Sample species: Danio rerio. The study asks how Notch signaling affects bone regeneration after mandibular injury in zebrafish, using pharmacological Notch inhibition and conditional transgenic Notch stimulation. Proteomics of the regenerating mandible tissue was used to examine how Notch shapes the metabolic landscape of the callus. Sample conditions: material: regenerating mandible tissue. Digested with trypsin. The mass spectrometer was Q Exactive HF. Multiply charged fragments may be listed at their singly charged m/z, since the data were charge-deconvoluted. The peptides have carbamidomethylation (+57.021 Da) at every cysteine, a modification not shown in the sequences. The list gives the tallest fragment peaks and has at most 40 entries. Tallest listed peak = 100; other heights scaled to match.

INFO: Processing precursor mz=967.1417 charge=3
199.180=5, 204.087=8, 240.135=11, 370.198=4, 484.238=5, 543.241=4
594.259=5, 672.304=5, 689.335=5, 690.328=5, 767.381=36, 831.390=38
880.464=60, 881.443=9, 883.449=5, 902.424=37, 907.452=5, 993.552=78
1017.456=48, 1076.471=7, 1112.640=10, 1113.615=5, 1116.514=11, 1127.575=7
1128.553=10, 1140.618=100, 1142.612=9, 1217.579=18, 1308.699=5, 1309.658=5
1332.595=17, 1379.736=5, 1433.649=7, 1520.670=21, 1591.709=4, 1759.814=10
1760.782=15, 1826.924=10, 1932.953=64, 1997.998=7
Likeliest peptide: RDHSTGLLLFPAASTDTVDAPSYSSYK
Probability correct: 99%
PTMs: none; Formula: C128H195N33O44; Calculated mass: 2898.4036 Da; Error: -0.1 ppm; Bond coverage: 14 of 26; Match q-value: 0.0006
Explained peaks:
484.24	y(4)
831.39	y(7)
902.42	y(8)
1017.46	y(9)
1116.51	y(10)
1217.58	y(11)
1332.60	y(12)
1433.65	y(13)
1520.67	y(14)
1591.71	y(15)
1759.81	y(17)
767.38	b(7)
880.46	b(8)
993.55	b(9)
1140.62	b(10)
1308.70	b(12)
1379.74	b(13)
1998.00	b(19)
883.45	b(17)-H2O++
240.14	internal PAA
543.24	internal PAASTD